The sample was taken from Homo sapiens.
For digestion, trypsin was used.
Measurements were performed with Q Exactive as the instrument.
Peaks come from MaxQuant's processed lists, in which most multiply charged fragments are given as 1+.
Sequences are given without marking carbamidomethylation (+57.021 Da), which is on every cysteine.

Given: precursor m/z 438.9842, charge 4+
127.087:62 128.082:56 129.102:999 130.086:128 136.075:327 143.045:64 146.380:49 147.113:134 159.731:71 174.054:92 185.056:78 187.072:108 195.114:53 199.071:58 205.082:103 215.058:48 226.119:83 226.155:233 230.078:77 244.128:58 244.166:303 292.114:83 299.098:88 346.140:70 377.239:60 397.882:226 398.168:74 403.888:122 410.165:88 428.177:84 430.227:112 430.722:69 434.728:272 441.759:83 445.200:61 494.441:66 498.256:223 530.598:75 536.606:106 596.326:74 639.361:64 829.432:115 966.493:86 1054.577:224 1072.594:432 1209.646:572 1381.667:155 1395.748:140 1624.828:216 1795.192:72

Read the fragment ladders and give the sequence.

Taking the precursor at m/z 438.9842 with its charge of 4+, we get a neutral mass of 1751.908 Da.

y series, C-terminal end first, starting from the mass of water plus a proton (19.018):
y1 147.113: +128.095 = K
y2 244.166: +97.053 = P
y(n) 1072.594: +828.428 = residues left unassigned
y(n) 1209.646: +137.052 = H
y(n) 1395.748: +186.102 = a gap consistent with S + V
y(n) 1624.828: +229.080 = a gap consistent with D + N
Remaining mass between the last y ion and MH+: 128.09 = K

b series, read from the N-terminus, beginning at a proton (1.007):
b2 244.128: +243.121 = a gap consistent with D + K, or G + W, or R + S
b4 445.200: +201.072 = a gap consistent with N + S
b(n) 1381.667: +936.467 = residues left unassigned
What is left from the last b ion to MH+ less water: 353.24 = residues left unassigned

Joining the ladders at b 244.128 and y 1624.828: 115.03 = D
Joining the ladders at b 244.128 and y 1395.748: 114.05 = N
Joining the ladders at b 445.200 and y 1395.748: 87.03 = S
Joining the ladders at b 445.200 and y 1209.646: 99.08 = V
Joining the ladders at b 1381.667 and y 1072.594: 700.34 = residues left unassigned
Joining the ladders at b 1381.667 and y 244.166: 128.09 = K

Partial sequence: KDNSVH<gap 700.34>KPK.

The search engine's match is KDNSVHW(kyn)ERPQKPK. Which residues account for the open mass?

- W(kyn)ERPQ: calculated 700.329, observed 700.34
The peptide's calculated mass is 1751.907 Da.

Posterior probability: 90%
Interpreted peaks: 129.102 is y1-18, 130.086 is y1-17, 147.113 is y1, 226.119 is b2-18, 226.155 is y2-18, 230.078 is internal-DN, 244.128 is b2, 244.166 is y2, 377.239 is y6^2+, 403.888 is y9^3+, 428.177 is b4-17, 434.728 is p-17^4+, 441.759 is y7^2+, 445.200 is b4, 596.326 is y9-18^2+, 1054.577 is y8-18, 1072.594 is y8, 1209.646 is y9, 1381.667 is b11, 1395.748 is y11, 1624.828 is y13